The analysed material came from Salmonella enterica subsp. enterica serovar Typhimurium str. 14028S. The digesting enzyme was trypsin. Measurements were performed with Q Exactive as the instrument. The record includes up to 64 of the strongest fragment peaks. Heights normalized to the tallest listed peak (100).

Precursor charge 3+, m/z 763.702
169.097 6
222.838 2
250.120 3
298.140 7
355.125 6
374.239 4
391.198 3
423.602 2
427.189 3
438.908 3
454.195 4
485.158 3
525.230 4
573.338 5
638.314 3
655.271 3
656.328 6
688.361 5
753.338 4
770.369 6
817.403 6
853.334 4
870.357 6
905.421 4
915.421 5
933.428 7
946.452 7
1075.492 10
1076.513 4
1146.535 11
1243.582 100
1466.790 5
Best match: EGADVAINYLPAEEEDAQQVK (0.99)
Chemical formula: C98H153N25O38; Calculated monoisotopic mass: 2288.0808 Da; Matched intensity: 83%; Cleavages seen: 11 of 20; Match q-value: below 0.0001; Observed mass: 2288.084 Da
What each peak is:
374.239 y_3
573.338 y_5
688.361 y_6
817.403 y_7
946.452 y_8
1075.492 y_9
1146.535 y_10
1243.582 y_11
656.328 b_7
770.369 b_8
933.428 b_9
355.125 b_4-H2O
454.195 b_5-H2O
525.230 b_6-H2O
638.314 b_7-H2O
753.338 b_8-NH3
915.421 b_9-H2O
169.097 int(PA)
298.140 int(PAE)
391.198 int(INY)